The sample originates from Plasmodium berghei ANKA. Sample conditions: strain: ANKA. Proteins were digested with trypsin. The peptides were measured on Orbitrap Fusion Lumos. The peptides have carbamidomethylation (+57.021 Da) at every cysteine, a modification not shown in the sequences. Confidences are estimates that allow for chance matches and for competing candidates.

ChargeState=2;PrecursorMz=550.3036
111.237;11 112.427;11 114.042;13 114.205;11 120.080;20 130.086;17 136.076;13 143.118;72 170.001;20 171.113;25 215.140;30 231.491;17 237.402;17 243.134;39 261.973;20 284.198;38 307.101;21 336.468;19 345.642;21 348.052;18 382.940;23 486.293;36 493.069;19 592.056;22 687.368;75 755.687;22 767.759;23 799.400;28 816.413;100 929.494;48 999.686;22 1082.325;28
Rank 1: GLIESNPIEK
Estimated probability: 90%
Not ruled out: none found
Formula: C48H82N12O17; Calculated mass: 1098.5921 Da; Precursor error: +0.5 ppm; Bonds covered: 4 of 9; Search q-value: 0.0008; Observed mass: 1098.593 Da; Order not fixed by the main ion series: G1-L2, S5-N6, P7-K10
Marked peaks: 486.293 y4, 687.368 y6 +SN, 816.413 y7 +E, 929.494 y8 +I, 171.113 b2 +GL, 284.198 b3 +I, 130.086 y1-NH3, 143.118 a2, 215.140 IE-CO internal, 243.134 IE internal